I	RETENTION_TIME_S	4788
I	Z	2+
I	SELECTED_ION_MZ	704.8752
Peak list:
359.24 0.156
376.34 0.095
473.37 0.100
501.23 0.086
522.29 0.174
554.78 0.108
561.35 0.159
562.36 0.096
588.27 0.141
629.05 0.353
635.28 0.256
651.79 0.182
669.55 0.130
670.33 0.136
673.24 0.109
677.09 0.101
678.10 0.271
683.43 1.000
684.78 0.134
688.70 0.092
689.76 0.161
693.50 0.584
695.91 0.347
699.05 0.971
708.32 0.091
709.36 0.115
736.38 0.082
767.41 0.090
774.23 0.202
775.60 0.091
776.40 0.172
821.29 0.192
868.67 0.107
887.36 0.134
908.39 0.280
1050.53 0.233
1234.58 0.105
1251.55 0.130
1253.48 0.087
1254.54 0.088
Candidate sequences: {"[TMT6plex]-EYLWSPSAAR": "very high, 99%"}
Mods: a TMT 6/10/11-plex tag on the N-terminus
Calculated monoisotopic mass: 1407.7350 Da
Share of listed intensity explained: 28%
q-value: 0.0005
Neutral mass: 1407.736 Da
Residues whose order the peaks leave open: P6-A9
Peak annotations: 695.91 -> precursor-H2O^2; 908.39 -> b5; 635.28 -> b3; 1050.53 -> y9; 774.23 -> y7; 821.29 -> b4; 522.29 -> b2; 359.24 -> b1; 588.27 -> y6; 887.36 -> y8; 1234.58 -> b9; 501.23 -> y5

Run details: The sample analysed here came from Mus musculus. Enzyme: trypsin. Fragmentation was done with CID. Fragment m/z values are accurate only to about 0.5.